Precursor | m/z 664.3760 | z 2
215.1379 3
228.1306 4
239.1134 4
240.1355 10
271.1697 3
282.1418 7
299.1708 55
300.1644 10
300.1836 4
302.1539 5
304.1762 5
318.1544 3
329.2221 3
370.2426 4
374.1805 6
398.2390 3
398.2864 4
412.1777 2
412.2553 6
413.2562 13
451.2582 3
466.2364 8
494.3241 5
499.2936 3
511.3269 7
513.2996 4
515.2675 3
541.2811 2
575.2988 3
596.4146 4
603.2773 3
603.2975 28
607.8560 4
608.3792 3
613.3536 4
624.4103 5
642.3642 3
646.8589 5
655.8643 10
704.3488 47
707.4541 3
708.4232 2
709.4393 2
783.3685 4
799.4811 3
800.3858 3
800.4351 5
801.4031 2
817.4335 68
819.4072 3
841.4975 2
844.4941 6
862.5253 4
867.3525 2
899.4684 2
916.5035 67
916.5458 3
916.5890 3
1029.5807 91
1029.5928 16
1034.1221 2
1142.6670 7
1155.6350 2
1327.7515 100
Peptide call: NAIIVITHYQR
Reliability: 99%
Calculated mass: 1326.7408 Da; Error: -2.5 ppm; Explained intensity: 76%; Bonds covered: 8 of 10; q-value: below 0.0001; Precursor neutral mass: 1326.737 Da; Residues whose order the peaks leave open: N1-A2, Q10-R11
Ion assignments: IT internal 215.1379; TH internal 239.1134; b(3)-NH3 282.1418; b(3) 299.1708; b(4) 412.2553; y(3) 466.2364; b(5) 511.3269; b(9)++ 513.2996; a(6) 596.4146; y(4) 603.2975; b(6) 624.4103; precursor-NH3++ 655.8643; y(5) 704.3488; b(7)-H2O 707.4541; b(7)-NH3 708.4232; y(6) 817.4335; b(8)-H2O 844.4941; b(8) 862.5253; y(7)-NH3 899.4684; y(7) 916.5035; y(8) 1029.5807; y(9) 1142.6670; precursor 1327.7515

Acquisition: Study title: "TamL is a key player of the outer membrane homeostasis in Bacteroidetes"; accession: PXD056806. The analysed material came from Flavobacterium johnsoniae. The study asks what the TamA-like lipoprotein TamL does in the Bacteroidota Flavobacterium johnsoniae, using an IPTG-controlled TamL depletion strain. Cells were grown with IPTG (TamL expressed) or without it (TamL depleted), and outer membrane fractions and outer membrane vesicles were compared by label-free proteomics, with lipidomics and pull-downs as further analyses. Recorded for this sample: medium: CYE medium. The protein sample was treated with trypsin for digestion. The mass spectrometer used for acquisition was timsTOF Pro.